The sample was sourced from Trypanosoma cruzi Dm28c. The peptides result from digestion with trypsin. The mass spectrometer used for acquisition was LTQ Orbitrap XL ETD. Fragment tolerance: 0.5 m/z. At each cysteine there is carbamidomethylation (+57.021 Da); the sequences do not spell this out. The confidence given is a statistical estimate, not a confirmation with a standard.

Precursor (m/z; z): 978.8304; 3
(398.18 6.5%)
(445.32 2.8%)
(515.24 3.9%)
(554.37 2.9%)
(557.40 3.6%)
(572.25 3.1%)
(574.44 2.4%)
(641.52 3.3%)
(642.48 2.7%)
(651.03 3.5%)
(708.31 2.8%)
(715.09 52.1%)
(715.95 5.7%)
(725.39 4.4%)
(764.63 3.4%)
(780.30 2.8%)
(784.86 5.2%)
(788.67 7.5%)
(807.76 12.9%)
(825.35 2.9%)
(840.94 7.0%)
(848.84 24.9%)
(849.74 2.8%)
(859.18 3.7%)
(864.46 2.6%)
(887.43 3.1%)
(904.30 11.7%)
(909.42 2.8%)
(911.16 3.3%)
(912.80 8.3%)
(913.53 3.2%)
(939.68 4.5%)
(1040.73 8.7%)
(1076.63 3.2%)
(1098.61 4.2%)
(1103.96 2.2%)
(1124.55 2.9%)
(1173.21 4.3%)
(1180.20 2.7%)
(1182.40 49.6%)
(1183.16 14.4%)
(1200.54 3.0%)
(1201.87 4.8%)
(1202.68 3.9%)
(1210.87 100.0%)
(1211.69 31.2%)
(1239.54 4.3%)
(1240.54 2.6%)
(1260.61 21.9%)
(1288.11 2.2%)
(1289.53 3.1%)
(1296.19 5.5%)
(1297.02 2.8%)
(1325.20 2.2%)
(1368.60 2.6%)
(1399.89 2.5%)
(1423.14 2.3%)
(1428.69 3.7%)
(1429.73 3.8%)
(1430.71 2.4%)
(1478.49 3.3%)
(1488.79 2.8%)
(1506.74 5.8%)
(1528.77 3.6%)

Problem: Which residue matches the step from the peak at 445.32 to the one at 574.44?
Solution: The difference is 129.12, which corresponds to glutamate (E), residue mass 129.04.

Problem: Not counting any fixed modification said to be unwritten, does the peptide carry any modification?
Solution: Negative.

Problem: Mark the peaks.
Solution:
y4: 445.32
y5: 574.44
y8: 887.43
y13: 1428.69
y13(2+): 715.09
y14(2+): 764.63
y16(2+): 848.84
y17(2+): 912.80
y19(2+): 1040.73
y22(2+): 1182.40
y23(2+): 1210.87
y23(3+): 807.76
y24(2+): 1260.61
b6: 515.24
b7: 572.25
b13: 1239.54
b16: 1506.74
y17-NH3(2+): 904.30
b5-H2O: 398.18
b13 M+1: 1240.54
y13 M+1: 1429.73

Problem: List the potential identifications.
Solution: EASGAVGPADQQQPAVPEVTDVTLEAARK
Estimated confidence: 99%
Close rivals: nothing close

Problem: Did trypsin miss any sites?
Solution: 1: after R28.

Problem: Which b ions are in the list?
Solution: b6, b7, b13 and b16.

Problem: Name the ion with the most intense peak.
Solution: mz=1210.87; ion=y23(2+); description=the last 23 residues (GPADQQQPAVPEVTDVTLEAARK), charge 2+